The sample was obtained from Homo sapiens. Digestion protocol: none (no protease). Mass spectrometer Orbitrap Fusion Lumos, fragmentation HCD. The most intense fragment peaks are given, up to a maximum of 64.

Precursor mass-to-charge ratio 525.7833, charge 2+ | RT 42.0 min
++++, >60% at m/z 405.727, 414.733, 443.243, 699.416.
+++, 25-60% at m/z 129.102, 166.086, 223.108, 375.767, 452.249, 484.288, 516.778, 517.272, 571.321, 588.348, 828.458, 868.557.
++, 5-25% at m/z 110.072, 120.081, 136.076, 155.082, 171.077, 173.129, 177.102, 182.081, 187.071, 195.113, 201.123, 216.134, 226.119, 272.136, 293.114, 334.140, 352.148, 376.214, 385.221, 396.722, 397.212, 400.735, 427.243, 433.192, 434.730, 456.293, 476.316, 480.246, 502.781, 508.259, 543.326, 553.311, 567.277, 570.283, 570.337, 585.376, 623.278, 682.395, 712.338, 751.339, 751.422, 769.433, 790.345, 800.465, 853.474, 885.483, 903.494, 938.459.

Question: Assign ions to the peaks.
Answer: 166.086 -> y1 +F; 223.108 -> y2 +G; 352.148 -> y3 +E; 480.246 -> y4 +K; 567.277 -> y5 +S; 272.136 -> b2 +RD; 385.221 -> b3 +L; 484.288 -> b4 +V; 571.321 -> b5 +S; 699.416 -> b6 +K; 828.458 -> b7 +E; 414.733 -> b7^2; 885.483 -> b8 +G; 443.243 -> b8^2; 334.140 -> y3-H2O; 553.311 -> b5-H2O; 682.395 -> b6-NH3; 405.727 -> b7-H2O^2; 434.730 -> b8-NH3^2; 456.293 -> a4; 543.326 -> a5; 800.465 -> a7; 516.778 -> precursor-H2O^2; 517.272 -> precursor-NH3^2; 187.071 -> EG internal; 216.134 -> SK internal; 120.081 -> imm. F

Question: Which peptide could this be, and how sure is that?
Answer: RDLVSKEGF
ID confidence: 99%

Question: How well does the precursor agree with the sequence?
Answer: That is an error of +1.4 ppm, since the calculated m/z is 525.7826.

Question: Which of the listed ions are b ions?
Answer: b2, b3, b4, b5, b6, b7 and b8.

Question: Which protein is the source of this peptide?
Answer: Galactokinase (GALK1, P51570), residues 267 to 275.

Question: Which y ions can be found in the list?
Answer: y1, y2, y3, y4 and y5.